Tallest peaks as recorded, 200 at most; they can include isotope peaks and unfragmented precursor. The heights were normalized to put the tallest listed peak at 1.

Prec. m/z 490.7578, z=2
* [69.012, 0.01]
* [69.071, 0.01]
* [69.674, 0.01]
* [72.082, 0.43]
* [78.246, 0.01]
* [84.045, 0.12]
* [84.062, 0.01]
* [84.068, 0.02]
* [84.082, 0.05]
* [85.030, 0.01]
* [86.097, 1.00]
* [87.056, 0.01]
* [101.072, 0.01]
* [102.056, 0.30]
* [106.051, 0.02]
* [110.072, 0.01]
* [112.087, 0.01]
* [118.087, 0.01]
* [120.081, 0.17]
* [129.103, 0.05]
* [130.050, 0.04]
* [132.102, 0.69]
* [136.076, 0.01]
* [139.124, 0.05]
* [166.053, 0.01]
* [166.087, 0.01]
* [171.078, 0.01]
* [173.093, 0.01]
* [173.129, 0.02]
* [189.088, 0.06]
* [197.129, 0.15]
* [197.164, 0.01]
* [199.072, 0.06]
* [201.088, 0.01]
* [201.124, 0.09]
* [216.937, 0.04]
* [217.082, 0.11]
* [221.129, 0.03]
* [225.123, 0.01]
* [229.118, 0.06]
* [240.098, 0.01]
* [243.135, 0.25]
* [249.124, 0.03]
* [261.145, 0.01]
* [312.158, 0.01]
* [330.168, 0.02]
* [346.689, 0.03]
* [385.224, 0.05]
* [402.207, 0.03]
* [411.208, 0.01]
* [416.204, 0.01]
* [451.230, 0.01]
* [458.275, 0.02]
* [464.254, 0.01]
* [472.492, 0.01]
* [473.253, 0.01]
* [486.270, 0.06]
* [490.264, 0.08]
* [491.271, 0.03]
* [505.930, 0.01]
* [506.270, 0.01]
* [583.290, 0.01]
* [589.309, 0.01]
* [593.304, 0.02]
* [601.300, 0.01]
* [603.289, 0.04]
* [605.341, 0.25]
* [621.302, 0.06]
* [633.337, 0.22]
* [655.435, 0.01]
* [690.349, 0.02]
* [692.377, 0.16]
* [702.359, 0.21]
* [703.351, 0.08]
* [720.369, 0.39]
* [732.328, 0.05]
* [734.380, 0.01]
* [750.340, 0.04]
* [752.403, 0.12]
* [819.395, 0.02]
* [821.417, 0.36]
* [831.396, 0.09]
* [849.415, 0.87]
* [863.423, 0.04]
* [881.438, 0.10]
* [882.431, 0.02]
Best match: VERTFSEI
Probability: 99%
Alternative assignments: none in contention
Modifications: none
Molecular formula: C43H69N11O15
Precursor error: +3.7 ppm
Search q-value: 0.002
Protein: DNA polymerase kappa (POLK, Q9UBT6)
Species: Homo sapiens
Precursor neutral mass: 979.501 Da
Order taken from the database: none
Assigned peaks: 86.097: Imm-L/I | 849.415: b7 | 132.102: y1 | 72.082: Imm-V | 720.369: b6 | 821.417: a7 | 102.056: Imm-E | 243.135: y2-H2O | 605.341: a5 | 633.337: b5 | 702.359: b6-H2O | 120.081: Imm-F | 692.377: a6 | 84.045: Imm-E-H2O | 752.403: y6 | 217.082: internal SE | 881.438: y7 | 201.124: a2 | 831.396: b7-H2O | 703.351: b6-NH3 | 199.072: internal SE-H2O | 189.088: internal SE-CO | 486.270: b4 | 229.118: b2 | 385.224: b3 | 863.423: y7-H2O | 221.129: internal TF-CO | 249.124: internal TF | 458.275: a4 | 330.168: y3-H2O | 734.380: y6-H2O | 416.204: b7-H2O++ | 261.145: y2 | 112.087: Imm-R-NH3

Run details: Source species: Homo sapiens. The sample: extract: MHC class I immunoprecipitated peptides. These are peptides measured without any protease digest. These spectra were measured on orbitrap.